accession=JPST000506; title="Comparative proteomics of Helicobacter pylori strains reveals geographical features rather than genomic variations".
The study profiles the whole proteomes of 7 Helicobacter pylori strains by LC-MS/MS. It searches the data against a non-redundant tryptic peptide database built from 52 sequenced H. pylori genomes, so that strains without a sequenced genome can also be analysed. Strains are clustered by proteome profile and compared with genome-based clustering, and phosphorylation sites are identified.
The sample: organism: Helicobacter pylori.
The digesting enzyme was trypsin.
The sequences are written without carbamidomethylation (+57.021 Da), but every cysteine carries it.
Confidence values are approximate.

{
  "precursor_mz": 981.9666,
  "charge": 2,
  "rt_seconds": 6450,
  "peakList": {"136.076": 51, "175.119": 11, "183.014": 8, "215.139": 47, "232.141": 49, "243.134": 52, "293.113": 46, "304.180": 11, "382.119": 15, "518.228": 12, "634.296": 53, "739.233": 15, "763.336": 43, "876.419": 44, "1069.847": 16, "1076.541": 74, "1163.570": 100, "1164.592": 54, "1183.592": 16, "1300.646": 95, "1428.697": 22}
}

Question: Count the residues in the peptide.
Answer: Number of residues: 16.

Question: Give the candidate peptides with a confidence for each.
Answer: EIYEQHSSLLECLEGR
Match confidence: 0.99
Alternative assignments: none

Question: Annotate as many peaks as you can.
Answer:
- imm Y, 136.076
- y1, 175.119
- a2, 215.139
- y2, 232.141
- b2, 243.134
- internal YE, 293.113
- y5, 634.296
- y6, 763.336
- y7, 876.419
- y9, 1076.541
- y10, 1163.570
- y11, 1300.646
- y12, 1428.697

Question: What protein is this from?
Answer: Glutamine--fructose-6-phosphate aminotransferase [isomerizing] (glmS, O26060, Helicobacter pylori), residues 251 to 266.

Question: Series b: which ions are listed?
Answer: b2.

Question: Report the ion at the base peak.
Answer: The annotation at m/z 1163.570 is y10, which stands for the last 10 residues (SSLLECLEGR), charge 1+.

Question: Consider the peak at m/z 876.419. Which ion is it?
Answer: m/z 876.419 is labelled y7, which refers to the last 7 residues (LECLEGR), charge 1+.